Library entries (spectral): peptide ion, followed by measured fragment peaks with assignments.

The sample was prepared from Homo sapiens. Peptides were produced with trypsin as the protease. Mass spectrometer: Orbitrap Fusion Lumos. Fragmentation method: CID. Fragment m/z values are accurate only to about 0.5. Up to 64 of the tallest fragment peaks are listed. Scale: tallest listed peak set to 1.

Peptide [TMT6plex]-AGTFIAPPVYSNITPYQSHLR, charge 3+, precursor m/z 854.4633
Peak: 294.2 / 0.04
Peak: 444.4 / 0.04
Peak: 450.9 / 0.10 "y7++"
Peak: 457.3 / 0.06
Peak: 501.4 / 0.09 "y8++"
Peak: 512.4 / 0.06 "y4"
Peak: 526.3 / 0.05
Peak: 542.6 / 0.09 "b9++"
Peak: 544.4 / 0.05
Peak: 606.4 / 0.07 "b4"
Peak: 623.8 / 0.08 "b10++"
Peak: 624.5 / 0.07
Peak: 640.3 / 0.10 "y5"
Peak: 641.4 / 0.05 "y5 isotope"
Peak: 658.4 / 0.11 "y11++ or b11-H2O++"
Peak: 659.3 / 0.04
Peak: 667.7 / 0.05
Peak: 719.5 / 0.19 "b5"
Peak: 720.4 / 0.07 "b5 isotope"
Peak: 740.3 / 0.06
Peak: 771.5 / 0.04
Peak: 772.5 / 0.04
Peak: 781.3 / 0.42 "b13++"
Peak: 790.6 / 1.00 "b6"
Peak: 791.6 / 0.49 "b6 isotope"
Peak: 803.5 / 0.04 "y6"
Peak: 823.2 / 0.16
Peak: 829.7 / 0.04
Peak: 831.8 / 0.22 "b14++"
Peak: 834.5 / 0.05
Peak: 836.8 / 0.03
Peak: 838.7 / 0.03
Peak: 843.3 / 0.07
Peak: 872.5 / 0.04
Peak: 873.6 / 0.04
Peak: 878.2 / 0.18 "y15-NH3++"
Peak: 886.5 / 0.17 "y15++"
Peak: 887.1 / 0.51
Peak: 900.6 / 0.61 "y7"
Peak: 901.5 / 0.36 "y7 isotope"
Peak: 922.3 / 0.04 "y16++"
Peak: 1001.6 / 0.53 "y8"
Peak: 1002.6 / 0.37 "y8 isotope"
Peak: 1083.7 / 0.17 "b9"
Peak: 1084.7 / 0.13 "b9 isotope"
Peak: 1114.7 / 0.07 "y9"
Peak: 1115.7 / 0.05 "y9 isotope"
Peak: 1138.1 / 0.05
Peak: 1194.7 / 0.08
Peak: 1228.7 / 0.05 "y10"
Peak: 1229.7 / 0.04 "y10 isotope"
Peak: 1246.8 / 0.06 "b10"
Peak: 1247.8 / 0.06 "b10 isotope"
Peak: 1315.7 / 0.07 "y11"
Peak: 1316.8 / 0.09
Peak: 1334.9 / 0.03
Peak: 1447.8 / 0.03 "b12"
Peak: 1448.8 / 0.04 "b12 isotope"
Peak: 1478.9 / 0.04 "y12"
Peak: 1479.8 / 0.04 "y12 isotope"
Peak: 1561.9 / 0.05
Peak: 1661.9 / 0.03 "b14"
Peak: 1662.9 / 0.05
Peak: 1675.9 / 0.03
Posterior probability: 0.99

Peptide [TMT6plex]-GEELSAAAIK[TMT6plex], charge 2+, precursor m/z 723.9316
Peak: 230.2 / 0.01
Peak: 345.2 / 0.02
Peak: 376.3 / 0.10 "y1"
Peak: 377.3 / 0.03 "y1 isotope"
Peak: 416.3 / 0.01 "b2"
Peak: 458.3 / 0.01
Peak: 489.4 / 0.03 "y2"
Peak: 534.4 / 0.02
Peak: 535.4 / 0.02
Peak: 536.4 / 0.01
Peak: 545.3 / 0.04 "b3"
Peak: 560.4 / 0.03 "y3"
Peak: 605.5 / 0.01
Peak: 606.4 / 0.02
Peak: 631.5 / 0.02 "y4"
Peak: 658.4 / 0.02 "b4"
Peak: 661.5 / 0.04
Peak: 662.5 / 0.03
Peak: 663.4 / 0.03
Peak: 670.9 / 0.01
Peak: 683.0 / 0.02
Peak: 691.1 / 0.22
Peak: 692.0 / 1.00
Peak: 702.5 / 0.02 "y5"
Peak: 709.1 / 0.01
Peak: 714.9 / 0.07 "precursor-H2O++"
Peak: 745.5 / 0.01
Peak: 789.5 / 0.03 "y6"
Peak: 816.5 / 0.02 "b6"
Peak: 887.7 / 0.04 "b7"
Peak: 902.6 / 0.02 "y7"
Peak: 958.6 / 0.04 "b8"
Peak: 1006.5 / 0.01
Peak: 1007.6 / 0.02
Peak: 1031.7 / 0.02
Peak: 1070.5 / 0.02
Peak: 1071.6 / 0.08 "b9"
Peak: 1089.7 / 0.01
Peak: 1102.7 / 0.01
Peak: 1217.7 / 0.02
Peak: 1288.8 / 0.04
Peak: 1289.8 / 0.04
Peak: 1290.8 / 0.02
Peak: 1291.8 / 0.03
Peak: 1292.8 / 0.03
Posterior probability: 0.95